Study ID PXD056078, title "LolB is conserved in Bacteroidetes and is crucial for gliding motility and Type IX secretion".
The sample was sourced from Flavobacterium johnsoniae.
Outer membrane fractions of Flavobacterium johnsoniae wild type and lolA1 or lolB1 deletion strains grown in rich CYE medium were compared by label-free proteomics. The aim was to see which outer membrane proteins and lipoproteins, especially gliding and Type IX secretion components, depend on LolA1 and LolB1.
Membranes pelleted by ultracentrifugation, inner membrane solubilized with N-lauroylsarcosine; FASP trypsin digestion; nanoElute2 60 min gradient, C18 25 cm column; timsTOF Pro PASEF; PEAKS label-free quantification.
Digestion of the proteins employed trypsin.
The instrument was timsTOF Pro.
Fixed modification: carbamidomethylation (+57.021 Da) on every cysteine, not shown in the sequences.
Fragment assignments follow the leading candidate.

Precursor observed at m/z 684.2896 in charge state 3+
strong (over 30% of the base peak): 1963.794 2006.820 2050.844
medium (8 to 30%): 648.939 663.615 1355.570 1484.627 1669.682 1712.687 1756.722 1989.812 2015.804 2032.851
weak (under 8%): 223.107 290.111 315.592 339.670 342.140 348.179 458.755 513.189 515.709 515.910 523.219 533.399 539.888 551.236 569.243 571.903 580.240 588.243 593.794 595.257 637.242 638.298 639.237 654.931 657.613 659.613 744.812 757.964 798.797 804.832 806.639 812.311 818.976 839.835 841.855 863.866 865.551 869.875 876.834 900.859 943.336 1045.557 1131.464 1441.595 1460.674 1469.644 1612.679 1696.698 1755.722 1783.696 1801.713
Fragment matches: 348.18 y5++, 1484.63 y12, 1612.68 y13 +Q, 1963.79 y16 +YST, 339.67 y5-NH3++, 1696.70 y14-NH3, 1783.70 y15-NH3, 223.11 a2, 2050.84 precursor
Peptide candidates:
#1 SYSTQGQNSTYDYSNRR and an aluminium ion in place of three protons (+23.958 Da), position not fixed by the fragments (confidence 0.30)